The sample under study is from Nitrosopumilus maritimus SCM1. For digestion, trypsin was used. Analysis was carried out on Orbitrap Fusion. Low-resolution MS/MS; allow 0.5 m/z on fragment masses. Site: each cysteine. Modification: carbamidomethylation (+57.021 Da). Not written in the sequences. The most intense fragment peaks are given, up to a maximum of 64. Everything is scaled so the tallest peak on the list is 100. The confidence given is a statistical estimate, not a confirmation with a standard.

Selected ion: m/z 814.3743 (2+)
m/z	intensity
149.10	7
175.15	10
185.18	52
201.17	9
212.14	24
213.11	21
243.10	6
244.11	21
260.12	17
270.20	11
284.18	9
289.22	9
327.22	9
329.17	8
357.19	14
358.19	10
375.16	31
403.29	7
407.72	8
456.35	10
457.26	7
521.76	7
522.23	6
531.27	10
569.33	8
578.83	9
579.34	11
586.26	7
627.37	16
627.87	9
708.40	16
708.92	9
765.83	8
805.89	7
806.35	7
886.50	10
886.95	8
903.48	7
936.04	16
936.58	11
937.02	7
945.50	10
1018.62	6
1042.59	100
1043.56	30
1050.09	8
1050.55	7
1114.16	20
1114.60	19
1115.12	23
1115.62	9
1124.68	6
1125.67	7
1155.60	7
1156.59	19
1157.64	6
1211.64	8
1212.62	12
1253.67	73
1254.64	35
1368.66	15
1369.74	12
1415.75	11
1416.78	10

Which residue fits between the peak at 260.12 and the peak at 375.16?
The match is aspartate (D): gap 115.04, residue mass 115.03.

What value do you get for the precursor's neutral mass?
The value is 1626.734 Da, the product of (m/z − 1.00728) and 2.

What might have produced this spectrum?
1. MQDPNPMPWGALDR, very high

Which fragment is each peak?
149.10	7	unassigned
175.15	10	y1
185.18	52	unassigned
201.17	9	unassigned
212.14	24	unassigned
213.11	21	unassigned
243.10	6	b2-NH3
244.11	21	unassigned
260.12	17	b2
270.20	11	unassigned
284.18	9	unassigned
289.22	9	unassigned
327.22	9	unassigned
329.17	8	unassigned
357.19	14	b3-H2O
358.19	10	unassigned
375.16	31	b3
403.29	7	y3
407.72	8	y7^2
456.35	10	y4-H2O
457.26	7	unassigned
521.76	7	y9^2
522.23	6	unassigned
531.27	10	y5
569.33	8	b5-NH3
578.83	9	y10^2
579.34	11	unassigned
586.26	7	b5
627.37	16	y11^2
627.87	9	unassigned
708.40	16	unassigned
708.92	9	unassigned
765.83	8	unassigned
805.89	7	unassigned
806.35	7	unassigned
886.50	10	unassigned
886.95	8	unassigned
903.48	7	unassigned
936.04	16	unassigned
936.58	11	unassigned
937.02	7	unassigned
945.50	10	y8
1018.62	6	unassigned
1042.59	100	y9
1043.56	30	y9 M+1
1050.09	8	unassigned
1050.55	7	unassigned
1114.16	20	unassigned
1114.60	19	unassigned
1115.12	23	unassigned
1115.62	9	unassigned
1124.68	6	unassigned
1125.67	7	unassigned
1155.60	7	unassigned
1156.59	19	y10
1157.64	6	y10 M+1
1211.64	8	unassigned
1212.62	12	unassigned
1253.67	73	y11
1254.64	35	y11 M+1
1368.66	15	y12
1369.74	12	y12 M+1
1415.75	11	unassigned
1416.78	10	unassigned

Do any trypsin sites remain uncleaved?
It has none.

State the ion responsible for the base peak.
The signal at m/z 1042.59 corresponds to y9, namely the last 9 residues (PMPWGALDR), charge 1+.

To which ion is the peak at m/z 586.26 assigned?
Ion b5 is the peak at m/z 586.26: the first 5 residues (MQDPN), charge 1+.